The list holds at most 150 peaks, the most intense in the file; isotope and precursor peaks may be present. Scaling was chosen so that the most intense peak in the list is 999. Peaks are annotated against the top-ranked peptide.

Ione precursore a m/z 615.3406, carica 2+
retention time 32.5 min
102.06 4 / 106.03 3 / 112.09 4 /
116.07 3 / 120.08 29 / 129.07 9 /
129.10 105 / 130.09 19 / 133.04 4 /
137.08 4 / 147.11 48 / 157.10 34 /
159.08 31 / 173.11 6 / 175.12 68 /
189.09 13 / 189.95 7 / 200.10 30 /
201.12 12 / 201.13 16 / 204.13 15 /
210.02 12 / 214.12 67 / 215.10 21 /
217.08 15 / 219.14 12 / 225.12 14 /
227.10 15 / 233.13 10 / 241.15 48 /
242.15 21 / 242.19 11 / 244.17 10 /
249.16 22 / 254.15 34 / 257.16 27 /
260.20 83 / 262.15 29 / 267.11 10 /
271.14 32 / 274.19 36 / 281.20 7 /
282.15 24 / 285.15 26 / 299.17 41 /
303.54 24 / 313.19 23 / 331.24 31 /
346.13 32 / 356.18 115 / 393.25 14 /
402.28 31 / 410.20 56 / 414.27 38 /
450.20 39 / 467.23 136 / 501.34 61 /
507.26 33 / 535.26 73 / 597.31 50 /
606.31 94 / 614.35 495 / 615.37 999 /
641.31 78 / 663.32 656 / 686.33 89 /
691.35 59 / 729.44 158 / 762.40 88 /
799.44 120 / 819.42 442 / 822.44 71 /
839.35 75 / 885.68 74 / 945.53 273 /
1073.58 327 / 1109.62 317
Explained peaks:
y11: 1073.58
y9: 945.53
y7: 729.44
a2: 129.10
y2: 260.20
b3: 214.12
y5: 501.34
y1: 147.11
b2: 157.10
internal-SEE: 346.13
y3: 331.24
y4: 402.28
a4: 257.16
b4: 285.15
internal-VAA: 242.15
y1-NH3: 130.09
y2-H2O: 242.19
imm(E): 102.06
Proposed peptides: {"GVGASEEVVAALK": 0.99}
Modifications: none
Chemical formula: C53H92N14O19
Monoisotopic mass: 1228.6663 Da
Mass error: +0.3 ppm
Share of listed intensity explained: 22%
Bond coverage: 9 of 12
Source protein: Uncharacterized protein (CHLRE_10g436650v5, A0A2K3DA87)
Residues: 255-267
Taxon: Chlamydomonas reinhardtii
Measured neutral mass: 1228.667 Da

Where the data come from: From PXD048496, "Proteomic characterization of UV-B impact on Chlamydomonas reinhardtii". This one is from Chlamydomonas reinhardtii. Sample conditions: material: cells, membrane-enriched pellet; treatment: control (UV-B blocked); time: 16 h; medium: High Salt Medium. Protein digestion was performed with trypsin. Which instrument? Q Exactive HF.